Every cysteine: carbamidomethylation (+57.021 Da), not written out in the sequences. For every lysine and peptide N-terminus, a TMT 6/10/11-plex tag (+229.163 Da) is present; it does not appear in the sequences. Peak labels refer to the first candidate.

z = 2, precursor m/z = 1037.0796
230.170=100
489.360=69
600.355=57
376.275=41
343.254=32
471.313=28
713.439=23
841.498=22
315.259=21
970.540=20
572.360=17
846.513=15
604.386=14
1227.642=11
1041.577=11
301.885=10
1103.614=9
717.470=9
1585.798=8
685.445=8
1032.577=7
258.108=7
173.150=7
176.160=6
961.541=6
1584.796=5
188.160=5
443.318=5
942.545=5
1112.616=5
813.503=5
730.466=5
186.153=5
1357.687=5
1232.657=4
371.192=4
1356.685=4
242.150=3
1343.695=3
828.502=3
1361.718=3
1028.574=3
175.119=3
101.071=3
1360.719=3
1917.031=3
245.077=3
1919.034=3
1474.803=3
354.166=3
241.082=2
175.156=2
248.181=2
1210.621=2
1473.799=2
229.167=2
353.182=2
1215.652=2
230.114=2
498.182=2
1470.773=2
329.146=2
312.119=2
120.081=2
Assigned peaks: y1 +K (376.275); y2 +L (489.360); y3 +D (604.386); y4 +L (717.470); y5 +E (846.513); y6 +D (961.541); y7 +A (1032.577); y8 +A (1103.614); y9 +E (1232.657); y10 +Q (1360.719); y11 +L (1473.799); b1 +L (343.254); b2 +Q (471.313); b3 +E (600.355); b4 +L (713.439); b5 +Q (841.498); b6 +E (970.540); b7 +A (1041.577); b8 +A (1112.616); b9 +D (1227.642); b10 +E (1356.685); b12 +LD (1584.796); y5-H2O (828.502); y10-NH3 (1343.695); b9-NH3 (1210.621); a1 (315.259); a2 (443.318); a3 (572.360); a4 (685.445); a5 (813.503); a6 (942.545); internal QE-CO (230.114); internal LQ (242.150); internal DE (245.077); internal QE (258.108); internal QEA (329.146); internal QEL-H2O (353.182); internal QEL (371.192); Q immonium (101.071); tag ion (230.170); b10 13C (1357.687); y10 13C (1361.718); y11 13C (1474.803); b12 13C (1585.798)
Proposed sequence: LQELQEAADELDLK, 0.99
PTMs: only the fixed ones
Chemical formula: C85[13C]8H155N19[15N]2O31
Precursor mass error: +1.9 ppm
Protein match: Dystrophin (Dmd, P11531)
Protein positions: 2929-2942
Measured neutral mass: 2072.145 Da

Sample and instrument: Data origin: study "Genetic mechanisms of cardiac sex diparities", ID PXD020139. Sample species: Mus musculus. Sample conditions: material: heart; mixed conditions: sexes and strains or genotypes in one TMT set; fraction: 3. The protease used was trypsin. Tandem mass spectra were obtained on Q Exactive HF by means of HCD fragmentation.